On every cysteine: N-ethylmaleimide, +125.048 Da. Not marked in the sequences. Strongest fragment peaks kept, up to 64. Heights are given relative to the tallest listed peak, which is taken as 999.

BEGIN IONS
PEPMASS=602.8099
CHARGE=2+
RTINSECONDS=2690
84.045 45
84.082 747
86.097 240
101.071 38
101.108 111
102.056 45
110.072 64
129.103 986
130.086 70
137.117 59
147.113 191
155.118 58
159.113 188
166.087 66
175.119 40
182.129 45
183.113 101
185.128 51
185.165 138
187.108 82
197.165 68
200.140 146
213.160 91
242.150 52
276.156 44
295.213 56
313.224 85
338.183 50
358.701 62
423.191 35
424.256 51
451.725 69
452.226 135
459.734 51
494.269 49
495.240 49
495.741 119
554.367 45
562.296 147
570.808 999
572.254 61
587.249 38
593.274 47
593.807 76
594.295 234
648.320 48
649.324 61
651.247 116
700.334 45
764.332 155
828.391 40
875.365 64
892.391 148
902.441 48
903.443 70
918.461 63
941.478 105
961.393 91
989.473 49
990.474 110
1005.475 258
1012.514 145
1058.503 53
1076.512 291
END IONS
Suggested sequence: KALQLCM(+15.99)EK [confident]
Elemental formula: C51H89N13O16S2 | Bonds covered: 8 of 8 | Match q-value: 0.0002 | Organism: Drosophila melanogaster | Measured neutral mass: 1203.605 Da
Marked peaks: 84.045 immonium E-18 | 84.082 immonium K-17 | 86.097 immonium L/I | 101.071 immonium Q | 101.108 a1 | 102.056 immonium E | 129.103 y1-18 | 130.086 y1-17 | 147.113 y1 | 182.129 b2-18 | 183.113 b2-17 | 200.140 b2 | 276.156 y2 | 295.213 b3-18 | 313.224 b3 | 423.191 y3 | 424.256 b4-17 | 554.367 b5 | 570.808 parent-64^2 | 587.249 y4-64 | 593.807 parent-18^2 | 594.295 parent-17^2 | 651.247 y4 | 700.334 y5-64 | 764.332 y5 | 828.391 y6-64 | 875.365 y6-17 | 892.391 y6 | 941.478 y7-64 | 1005.475 y7 | 1012.514 y8-64 | 1058.503 b8 | 1076.512 y8

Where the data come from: Sample source (organism): Drosophila melanogaster. Experimental condition: strain: S2R+; material: cells; silac mix: Hakai knockdown (heavy) vs lacZ control knockdown (light), forward. enzyme=trypsin. Acquired on Q Exactive Plus with HCD.